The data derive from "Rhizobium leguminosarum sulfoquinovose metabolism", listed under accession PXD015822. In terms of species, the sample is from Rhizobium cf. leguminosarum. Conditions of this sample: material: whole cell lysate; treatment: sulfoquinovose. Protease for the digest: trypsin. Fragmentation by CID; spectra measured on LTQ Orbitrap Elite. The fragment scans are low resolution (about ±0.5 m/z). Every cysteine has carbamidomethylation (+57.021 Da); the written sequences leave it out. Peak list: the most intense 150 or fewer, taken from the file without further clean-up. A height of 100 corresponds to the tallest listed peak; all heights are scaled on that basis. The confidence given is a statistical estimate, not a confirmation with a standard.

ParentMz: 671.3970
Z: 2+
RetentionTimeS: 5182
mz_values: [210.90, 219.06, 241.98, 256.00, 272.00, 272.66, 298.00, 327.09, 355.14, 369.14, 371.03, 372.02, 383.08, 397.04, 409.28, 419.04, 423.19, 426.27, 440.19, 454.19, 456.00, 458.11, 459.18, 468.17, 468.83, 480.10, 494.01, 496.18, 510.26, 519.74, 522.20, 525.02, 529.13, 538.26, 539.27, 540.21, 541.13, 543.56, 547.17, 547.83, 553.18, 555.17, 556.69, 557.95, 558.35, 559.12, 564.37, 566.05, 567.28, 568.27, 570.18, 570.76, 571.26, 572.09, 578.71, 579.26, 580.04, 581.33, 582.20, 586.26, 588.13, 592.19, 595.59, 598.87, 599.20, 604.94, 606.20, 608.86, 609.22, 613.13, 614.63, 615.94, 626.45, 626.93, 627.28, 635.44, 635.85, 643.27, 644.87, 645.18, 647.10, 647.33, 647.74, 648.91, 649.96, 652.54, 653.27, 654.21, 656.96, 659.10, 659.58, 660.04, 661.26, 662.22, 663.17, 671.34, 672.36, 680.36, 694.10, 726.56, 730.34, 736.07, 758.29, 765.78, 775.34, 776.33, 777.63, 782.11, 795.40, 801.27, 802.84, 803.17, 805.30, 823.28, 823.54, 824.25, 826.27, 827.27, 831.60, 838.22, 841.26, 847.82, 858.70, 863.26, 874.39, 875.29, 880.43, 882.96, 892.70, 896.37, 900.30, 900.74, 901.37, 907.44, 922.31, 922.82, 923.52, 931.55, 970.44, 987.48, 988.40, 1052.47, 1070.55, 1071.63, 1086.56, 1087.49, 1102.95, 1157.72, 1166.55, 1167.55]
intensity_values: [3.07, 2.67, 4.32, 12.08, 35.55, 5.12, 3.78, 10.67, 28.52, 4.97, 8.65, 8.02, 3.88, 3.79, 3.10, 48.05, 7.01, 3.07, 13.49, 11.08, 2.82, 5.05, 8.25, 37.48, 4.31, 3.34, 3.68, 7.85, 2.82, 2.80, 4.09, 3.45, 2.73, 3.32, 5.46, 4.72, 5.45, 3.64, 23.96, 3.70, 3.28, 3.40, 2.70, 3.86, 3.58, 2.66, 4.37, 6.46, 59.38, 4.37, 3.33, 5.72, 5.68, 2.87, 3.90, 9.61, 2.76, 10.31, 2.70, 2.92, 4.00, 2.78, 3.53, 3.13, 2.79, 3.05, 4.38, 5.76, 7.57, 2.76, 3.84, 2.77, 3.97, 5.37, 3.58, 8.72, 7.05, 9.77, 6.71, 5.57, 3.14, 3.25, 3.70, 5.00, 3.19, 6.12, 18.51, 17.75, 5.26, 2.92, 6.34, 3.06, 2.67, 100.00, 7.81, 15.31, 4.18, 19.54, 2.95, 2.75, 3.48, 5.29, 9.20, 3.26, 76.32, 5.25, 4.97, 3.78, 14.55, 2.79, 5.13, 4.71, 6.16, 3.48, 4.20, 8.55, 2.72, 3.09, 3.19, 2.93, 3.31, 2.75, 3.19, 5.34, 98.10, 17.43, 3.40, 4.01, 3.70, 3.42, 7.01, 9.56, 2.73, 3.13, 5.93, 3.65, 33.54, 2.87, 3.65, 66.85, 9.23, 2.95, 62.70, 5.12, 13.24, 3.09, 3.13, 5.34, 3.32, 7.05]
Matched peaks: y2 at 272.00, y3 at 419.04, y4 at 547.17, y6 at 775.34, y7 at 874.39, y8 at 987.48, y9 at 1086.56, y10^2 at 579.26, b3 at 256.00, b4 at 355.14, b5 at 468.17, b6 at 567.28, b7 at 680.36, b8 at 795.40, b9 at 923.52, b10 at 1070.55, b11 at 1167.55, y5-NH3 at 645.18, y6-NH3 at 758.29, y8-NH3 at 970.44, b10-H2O at 1052.47, a4 at 327.09, a5 at 440.19, b6 13C at 568.27, y6 13C at 776.33, y7 13C at 875.29, y8 13C at 988.40, b10 13C at 1071.63, y9 13C at 1087.49
Candidates:
1) LAAVIVLDQFPR (0.99)
Calculated monoisotopic mass: 1340.7816 Da
Precursor mass error: -1.6 ppm
Intensity explained: 52%
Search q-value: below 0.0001
Measured neutral mass: 1340.779 Da